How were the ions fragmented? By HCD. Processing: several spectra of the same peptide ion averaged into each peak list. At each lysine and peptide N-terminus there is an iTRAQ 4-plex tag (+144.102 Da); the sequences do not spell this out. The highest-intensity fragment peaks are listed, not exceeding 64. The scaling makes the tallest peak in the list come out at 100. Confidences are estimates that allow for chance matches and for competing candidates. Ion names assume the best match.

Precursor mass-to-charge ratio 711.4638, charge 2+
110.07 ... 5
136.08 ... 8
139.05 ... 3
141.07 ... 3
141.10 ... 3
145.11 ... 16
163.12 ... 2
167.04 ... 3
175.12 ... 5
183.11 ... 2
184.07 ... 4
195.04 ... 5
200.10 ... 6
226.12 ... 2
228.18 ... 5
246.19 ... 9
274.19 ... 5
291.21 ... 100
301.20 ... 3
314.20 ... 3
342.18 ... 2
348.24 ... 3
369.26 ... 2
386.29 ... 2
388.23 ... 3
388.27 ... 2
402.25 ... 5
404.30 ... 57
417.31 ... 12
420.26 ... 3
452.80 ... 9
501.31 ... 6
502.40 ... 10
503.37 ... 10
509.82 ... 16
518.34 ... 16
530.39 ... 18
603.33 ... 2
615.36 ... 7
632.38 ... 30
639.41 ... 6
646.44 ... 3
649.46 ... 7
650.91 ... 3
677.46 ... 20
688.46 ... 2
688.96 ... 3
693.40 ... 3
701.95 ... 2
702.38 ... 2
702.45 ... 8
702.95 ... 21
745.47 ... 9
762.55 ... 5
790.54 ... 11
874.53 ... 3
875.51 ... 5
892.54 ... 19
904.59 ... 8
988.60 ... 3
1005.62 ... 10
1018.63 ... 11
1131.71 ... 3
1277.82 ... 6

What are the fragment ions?
y1 291.21; y2 404.30; y4 632.38; parent-NH3++ 702.95; b3 677.46; y6 892.54; b2 530.39; cleaved tag 145.11; y3 518.34; b6++ 509.82; b1 417.31; b4 790.54; b6 1018.63; y7 1005.62; a2 502.40; y5 745.47; b5++ 452.80; parent-H2O++ 702.45; b5 904.59; y4-NH3 615.36; a3 649.46; y3-NH3 501.31; a4 762.55; y1-NH3 274.19; y6-NH3 875.51; b7 1131.71; y7-NH3 988.60; y2-H2O 386.29; int INN 342.18

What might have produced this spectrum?
KIFINNIK, 99%

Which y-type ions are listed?
y1, y2, y3, y4, y5, y6 and y7.

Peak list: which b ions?
b1, b2, b3, b4, b5, b6 and b7.

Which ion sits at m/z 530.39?
mz=530.39; ion=b2; description=the first 2 residues (KI), charge 1+

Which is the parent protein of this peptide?
Merozoite surface protein 1 (MSP1, Q8I0U8), residues 471 to 478.